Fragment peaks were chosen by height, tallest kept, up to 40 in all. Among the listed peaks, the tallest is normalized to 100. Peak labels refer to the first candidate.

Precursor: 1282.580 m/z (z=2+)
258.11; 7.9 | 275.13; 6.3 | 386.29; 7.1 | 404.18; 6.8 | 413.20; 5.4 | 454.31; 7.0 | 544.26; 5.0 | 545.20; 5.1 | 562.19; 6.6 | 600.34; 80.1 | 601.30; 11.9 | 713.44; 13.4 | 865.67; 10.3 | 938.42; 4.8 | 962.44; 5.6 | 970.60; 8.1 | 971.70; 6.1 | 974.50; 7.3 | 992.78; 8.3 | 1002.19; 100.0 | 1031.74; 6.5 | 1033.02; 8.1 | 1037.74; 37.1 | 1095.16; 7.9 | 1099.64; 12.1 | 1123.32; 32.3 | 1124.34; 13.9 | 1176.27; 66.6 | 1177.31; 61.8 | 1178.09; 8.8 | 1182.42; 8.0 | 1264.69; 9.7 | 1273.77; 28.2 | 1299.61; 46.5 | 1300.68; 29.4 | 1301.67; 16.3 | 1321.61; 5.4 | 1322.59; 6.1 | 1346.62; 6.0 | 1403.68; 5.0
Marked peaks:
275.13  y2
404.18  y3
600.34  y5
713.44  y6
970.60  y8
1099.64  y9
1002.19  y18(2+)
1037.74  y19(2+)
1095.16  y20(2+)
562.19  b6
974.50  b10
258.11  y2-NH3
386.29  y3-H2O
544.26  b6-H2O
545.20  b6-NH3
1346.62  b14-H2O
1273.77  parent-H2O(2+)
601.30  y5+i
971.70  y8+i
Possible sequences:
#1 SNSSDAPGEESSSETEKEIPVEQK (99%)
PTMs: none; Elemental formula: C103H166N28O48; Intensity explained: 50%; Bonds covered: 10 of 23; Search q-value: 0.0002; Source protein: Nucleolar RNA helicase 2 (Ddx21, Q9JIK5); Taxon: Mus musculus; Observed mass: 2563.145 Da; Stretches of unproven order: S1-S4, P7-E10, S11-T15, K17-E18, P20-V21, Q23-K24

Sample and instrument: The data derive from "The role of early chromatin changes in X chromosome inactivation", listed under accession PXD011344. The sample derives from Mus musculus. Sample details: strain: TX1072 female embryonic stem cell line or derived clone; material: embryonic stem cell nuclear extract; extract: anti-FLAG immunoprecipitation, on-bead digest. Proteins were proteolysed with trypsin. Recorded with HCD fragmentation (instrument: Orbitrap Fusion). Low-resolution MS/MS; allow 0.5 m/z on fragment masses.